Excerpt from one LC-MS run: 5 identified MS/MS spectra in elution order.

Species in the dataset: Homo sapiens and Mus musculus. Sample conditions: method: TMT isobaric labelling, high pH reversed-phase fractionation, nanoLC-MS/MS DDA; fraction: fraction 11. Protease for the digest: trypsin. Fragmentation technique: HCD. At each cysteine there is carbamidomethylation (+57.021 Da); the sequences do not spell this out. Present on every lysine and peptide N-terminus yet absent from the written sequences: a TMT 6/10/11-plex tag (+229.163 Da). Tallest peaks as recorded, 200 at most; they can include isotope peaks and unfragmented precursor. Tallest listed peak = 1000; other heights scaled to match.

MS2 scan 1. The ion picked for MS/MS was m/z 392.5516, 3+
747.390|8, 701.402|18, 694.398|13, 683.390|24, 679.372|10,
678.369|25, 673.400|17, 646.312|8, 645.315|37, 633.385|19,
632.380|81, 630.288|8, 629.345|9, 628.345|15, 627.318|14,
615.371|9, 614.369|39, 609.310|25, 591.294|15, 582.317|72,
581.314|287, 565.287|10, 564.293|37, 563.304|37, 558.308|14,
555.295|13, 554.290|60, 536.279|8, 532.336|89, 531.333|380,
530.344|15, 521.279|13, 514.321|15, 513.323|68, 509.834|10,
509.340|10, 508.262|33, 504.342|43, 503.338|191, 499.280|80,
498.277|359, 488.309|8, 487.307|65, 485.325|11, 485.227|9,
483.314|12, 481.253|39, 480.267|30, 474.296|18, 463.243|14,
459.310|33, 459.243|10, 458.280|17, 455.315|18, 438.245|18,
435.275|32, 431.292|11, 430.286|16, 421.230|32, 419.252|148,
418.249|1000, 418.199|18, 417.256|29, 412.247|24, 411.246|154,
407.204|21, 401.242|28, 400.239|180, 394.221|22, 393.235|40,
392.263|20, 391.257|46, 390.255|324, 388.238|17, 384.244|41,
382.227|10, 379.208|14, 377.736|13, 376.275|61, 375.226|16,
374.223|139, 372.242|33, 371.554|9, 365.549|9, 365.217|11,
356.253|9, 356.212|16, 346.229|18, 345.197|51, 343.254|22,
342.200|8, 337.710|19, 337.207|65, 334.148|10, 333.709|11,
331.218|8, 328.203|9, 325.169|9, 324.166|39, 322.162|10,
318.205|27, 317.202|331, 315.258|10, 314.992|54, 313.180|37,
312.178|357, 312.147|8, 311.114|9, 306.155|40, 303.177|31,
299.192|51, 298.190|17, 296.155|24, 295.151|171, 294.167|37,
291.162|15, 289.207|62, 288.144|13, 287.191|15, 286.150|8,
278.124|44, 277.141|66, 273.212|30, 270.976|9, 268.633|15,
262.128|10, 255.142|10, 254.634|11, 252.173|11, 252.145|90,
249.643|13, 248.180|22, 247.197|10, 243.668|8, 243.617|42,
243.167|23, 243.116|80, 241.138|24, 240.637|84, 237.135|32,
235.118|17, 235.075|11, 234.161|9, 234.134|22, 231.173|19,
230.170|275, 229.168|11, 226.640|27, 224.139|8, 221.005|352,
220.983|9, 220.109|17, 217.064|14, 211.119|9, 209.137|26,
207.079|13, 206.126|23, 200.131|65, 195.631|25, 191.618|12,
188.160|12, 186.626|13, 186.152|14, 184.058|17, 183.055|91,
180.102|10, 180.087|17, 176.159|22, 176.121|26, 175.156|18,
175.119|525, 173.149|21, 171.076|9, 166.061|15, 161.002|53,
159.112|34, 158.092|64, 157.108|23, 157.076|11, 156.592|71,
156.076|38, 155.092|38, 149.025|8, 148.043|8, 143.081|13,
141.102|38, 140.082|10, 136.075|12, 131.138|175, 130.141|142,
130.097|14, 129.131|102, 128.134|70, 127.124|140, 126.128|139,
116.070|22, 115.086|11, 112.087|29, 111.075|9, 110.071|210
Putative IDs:
1. STIM(ox)SVHR (very high)
Elemental formula: C46[13C]4H87N14[15N]O15S
Mass error: -0.1 ppm
Bonds covered: 7 of 7
From protein: ATP synthase peripheral stalk subunit OSCP, mitochondrial (Atp5po, Q9DB20)
Taxon: Mus musculus
Peptide ends: one end was not made by the enzyme
Residues whose order the peaks leave open: none
Annotated peaks: 175.119 is y1, 312.178 is y2, 156.592 is y2^2, 411.246 is y3, 206.126 is y3^2, 498.277 is y4, 249.643 is y4^2, 645.315 is y5, 317.202 is b1, 418.249 is b2, 531.333 is b3, 678.369 is b4, 157.108 is y1-H2O, 158.092 is y1-NH3, 294.167 is y2-H2O, 295.151 is y2-NH3, 393.235 is y3-H2O, 394.221 is y3-NH3, 480.267 is y4-H2O, 481.253 is y4-NH3, 240.637 is y4-H2O^2, 581.314 is y5-CH4SO, 694.398 is y6-CH4SO, 400.239 is b2-H2O, 513.323 is b3-H2O, 614.369 is b4-CH4SO, 701.402 is b5-CH4SO, 747.390 is b5-H2O, 289.207 is a1, 390.255 is a2, 503.338 is a3, 207.079 is internal M(ox)S-CO, 217.064 is internal M(ox)S-H2O, 235.075 is internal M(ox)S, 237.135 is internal VH, 306.155 is internal SVH-H2O, 324.166 is internal SVH, 110.071 is imm H, 112.087 is imm R-NH3, 230.170 is intact tag, 126.128 is reporter ion, 127.124 is reporter ion, 128.134 is reporter ion, 129.131 is reporter ion, 130.141 is reporter ion, 131.138 is reporter ion, 111.075 is imm H iso1, 176.121 is y1 iso1, 231.173 is intact tag iso1, 241.138 is y4-H2O^2 iso1, 296.155 is y2-NH3 iso1, 313.180 is y2 iso1, 318.205 is b1 iso1, 325.169 is internal SVH iso1, 391.257 is a2 iso1, 392.263 is a2 iso2, 401.242 is b2-H2O iso1, 412.247 is y3 iso1, 419.252 is b2 iso1, 499.280 is y4 iso1, 504.342 is a3 iso1, 532.336 is b3 iso1, 582.317 is y5-CH4SO iso1, 615.371 is b4-CH4SO iso1, 679.372 is b4 iso1

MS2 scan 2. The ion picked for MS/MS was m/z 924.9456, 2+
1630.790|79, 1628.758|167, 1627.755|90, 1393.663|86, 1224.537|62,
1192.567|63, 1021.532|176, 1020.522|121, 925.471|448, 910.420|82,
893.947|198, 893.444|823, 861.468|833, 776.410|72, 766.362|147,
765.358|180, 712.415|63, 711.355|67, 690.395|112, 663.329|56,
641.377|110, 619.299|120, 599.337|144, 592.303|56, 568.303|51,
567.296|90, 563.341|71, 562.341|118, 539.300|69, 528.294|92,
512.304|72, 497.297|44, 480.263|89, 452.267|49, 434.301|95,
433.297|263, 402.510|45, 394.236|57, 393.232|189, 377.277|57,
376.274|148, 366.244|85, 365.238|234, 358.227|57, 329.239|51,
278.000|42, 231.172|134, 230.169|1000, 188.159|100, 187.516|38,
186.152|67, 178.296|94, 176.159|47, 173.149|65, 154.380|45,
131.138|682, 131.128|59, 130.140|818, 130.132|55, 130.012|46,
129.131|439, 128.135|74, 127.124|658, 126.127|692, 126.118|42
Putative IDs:
1. YSSM(ox)DGSWQEGK (very high)
Elemental formula: C74[13C]8H123N17[15N]2O27S
Mass error: +0.0 ppm
Bonds covered: 8 of 11
From protein: Sphingosine-1-phosphate lyase 1 (Sgpl1, Q8R0X7)
Taxon: Mus musculus
Peptide ends: one end was not made by the enzyme
Residues whose order the peaks leave open: M4-D5, G6-W8
Annotated peaks: 376.274 is y1, 433.297 is y2, 562.341 is y3, 690.395 is y4, 1020.522 is y7, 393.232 is b1, 480.263 is b2, 567.296 is b3, 765.358 is b5-CH4SO, 365.238 is a1, 452.267 is a2, 539.300 is a3, 230.169 is intact tag, 126.118 is reporter ion, 126.127 is reporter ion, 127.124 is reporter ion, 128.135 is reporter ion, 129.131 is reporter ion, 130.132 is reporter ion, 130.140 is reporter ion, 131.138 is reporter ion, 231.172 is intact tag iso1, 366.244 is a1 iso1, 377.277 is y1 iso1, 394.236 is b1 iso1, 434.301 is y2 iso1, 563.341 is y3 iso1, 568.303 is b3 iso1, 766.362 is b5-CH4SO iso1

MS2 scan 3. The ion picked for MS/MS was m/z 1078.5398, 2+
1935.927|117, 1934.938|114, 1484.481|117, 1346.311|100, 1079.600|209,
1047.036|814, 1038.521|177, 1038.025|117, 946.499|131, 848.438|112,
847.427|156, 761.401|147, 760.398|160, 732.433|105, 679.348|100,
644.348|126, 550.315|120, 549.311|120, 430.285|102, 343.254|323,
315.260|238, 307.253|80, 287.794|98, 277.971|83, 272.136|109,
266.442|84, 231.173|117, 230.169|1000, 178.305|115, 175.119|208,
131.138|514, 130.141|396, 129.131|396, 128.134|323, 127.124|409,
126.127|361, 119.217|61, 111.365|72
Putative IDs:
1. LSNSESVQQQM(ox)EFLNR with an M+1 precursor (high)
Elemental formula: C87[13C]4H148N25[15N]O32S
Bonds covered: 7 of 15
Residues whose order the peaks leave open: N3-E5, Q8-E12, F13-N15
Annotated peaks: 175.119 is y1, 549.311 is y4, 343.254 is b1, 430.285 is b2, 760.398 is b5, 847.427 is b6, 946.499 is b7, 272.136 is y2-NH3, 315.260 is a1, 230.169 is intact tag, 126.127 is reporter ion, 127.124 is reporter ion, 128.134 is reporter ion, 129.131 is reporter ion, 130.141 is reporter ion, 131.138 is reporter ion, 231.173 is intact tag iso1, 550.315 is y4 iso1, 761.401 is b5 iso1

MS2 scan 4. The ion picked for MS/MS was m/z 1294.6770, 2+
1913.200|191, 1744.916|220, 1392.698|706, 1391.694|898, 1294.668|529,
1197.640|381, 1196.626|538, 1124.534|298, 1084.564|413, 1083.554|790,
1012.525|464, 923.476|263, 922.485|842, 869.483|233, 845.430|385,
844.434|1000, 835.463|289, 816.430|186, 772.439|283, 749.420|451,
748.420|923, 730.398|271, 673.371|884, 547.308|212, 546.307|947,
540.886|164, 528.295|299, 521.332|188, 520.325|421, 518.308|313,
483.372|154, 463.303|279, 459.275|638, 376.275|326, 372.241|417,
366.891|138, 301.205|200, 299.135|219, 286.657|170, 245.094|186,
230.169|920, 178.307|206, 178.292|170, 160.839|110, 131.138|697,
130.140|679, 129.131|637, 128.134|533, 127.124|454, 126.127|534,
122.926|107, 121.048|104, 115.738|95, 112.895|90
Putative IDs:
1. AASSPSNPAALPVASDSSPMGSK with an M+1 precursor (very high)
Elemental formula: C104[13C]8H185N27[15N]2O38S
Bonds covered: 16 of 22
Residues whose order the peaks leave open: P5-S6, P8-A9, P12-A14, S15-D16, P19-M20
Annotated peaks: 376.275 is y1, 463.303 is y2, 520.325 is y3, 748.420 is y5, 835.463 is y6, 922.485 is y7, 1124.534 is y9, 1391.694 is y12, 301.205 is b1, 372.241 is b2, 459.275 is b3, 546.307 is b4, 730.398 is b6, 844.434 is b7, 1012.525 is b9, 1083.554 is b10, 1196.626 is b11, 528.295 is b4-H2O, 923.476 is b8-H2O, 518.308 is a4, 299.135 is internal PSN, 230.169 is intact tag, 126.127 is reporter ion, 127.124 is reporter ion, 128.134 is reporter ion, 129.131 is reporter ion, 130.140 is reporter ion, 131.138 is reporter ion, 521.332 is y3 iso1, 547.308 is b4 iso1, 749.420 is y5 iso1, 1084.564 is b10 iso1, 1197.640 is b11 iso1, 1392.698 is y12 iso1

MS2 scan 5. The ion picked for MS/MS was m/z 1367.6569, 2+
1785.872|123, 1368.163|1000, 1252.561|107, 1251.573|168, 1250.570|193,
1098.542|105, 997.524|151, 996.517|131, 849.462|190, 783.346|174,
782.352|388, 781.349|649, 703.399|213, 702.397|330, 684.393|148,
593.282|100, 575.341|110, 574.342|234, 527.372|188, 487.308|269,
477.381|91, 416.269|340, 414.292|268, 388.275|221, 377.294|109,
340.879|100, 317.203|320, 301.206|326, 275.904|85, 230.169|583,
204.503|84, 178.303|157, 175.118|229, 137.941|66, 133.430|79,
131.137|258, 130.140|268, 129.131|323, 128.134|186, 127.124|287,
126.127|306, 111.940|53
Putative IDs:
1. SVASQFFTQEEGPSIDGMTTSER with an M+1 precursor (high)
Elemental formula: C113[13C]4H182N29[15N]O43S
Bonds covered: 11 of 22
From protein: Symplekin (Sympk, Q80X82)
Taxon: Mus musculus
Residues whose order the peaks leave open: T8-E11, G12-D16, G17-M18, T19-E22
Annotated peaks: 175.118 is y1, 593.282 is y5, 781.349 is y7, 1250.570 is y12, 317.203 is b1, 416.269 is b2, 487.308 is b3, 574.342 is b4, 702.397 is b5, 849.462 is b6, 996.517 is b7, 684.393 is b5-H2O, 388.275 is a2, 230.169 is intact tag, 126.127 is reporter ion, 127.124 is reporter ion, 128.134 is reporter ion, 129.131 is reporter ion, 130.140 is reporter ion, 131.137 is reporter ion, 575.341 is b4 iso1, 703.399 is b5 iso1, 782.352 is y7 iso1, 997.524 is b7 iso1, 1251.573 is y12 iso1